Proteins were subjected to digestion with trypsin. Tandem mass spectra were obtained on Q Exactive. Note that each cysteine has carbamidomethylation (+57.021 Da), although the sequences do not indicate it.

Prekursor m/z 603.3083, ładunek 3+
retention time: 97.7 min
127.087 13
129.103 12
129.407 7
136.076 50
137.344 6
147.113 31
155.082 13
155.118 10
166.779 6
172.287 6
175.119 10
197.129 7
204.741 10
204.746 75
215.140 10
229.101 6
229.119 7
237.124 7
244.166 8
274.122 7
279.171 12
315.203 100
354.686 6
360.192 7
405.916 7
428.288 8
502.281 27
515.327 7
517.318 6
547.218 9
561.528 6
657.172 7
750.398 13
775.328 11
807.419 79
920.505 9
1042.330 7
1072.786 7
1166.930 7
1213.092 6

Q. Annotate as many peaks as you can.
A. 175.119 = y1, 274.122 = b2, 502.281 = y4, 547.218 = b5, 750.398 = y6, 775.328 = b7, 807.419 = y7, 920.505 = y8

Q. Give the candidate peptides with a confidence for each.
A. ICDSALDLIGFTPMVR (near certain)

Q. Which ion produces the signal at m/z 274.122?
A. The signal at m/z 274.122 corresponds to b2, namely the first 2 residues (IC), charge 1+.

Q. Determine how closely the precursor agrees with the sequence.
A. Compared with the calculated m/z (603.3076), the error amounts to +1.2 ppm.

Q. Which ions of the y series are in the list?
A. y1, y4, y6, y7 and y8.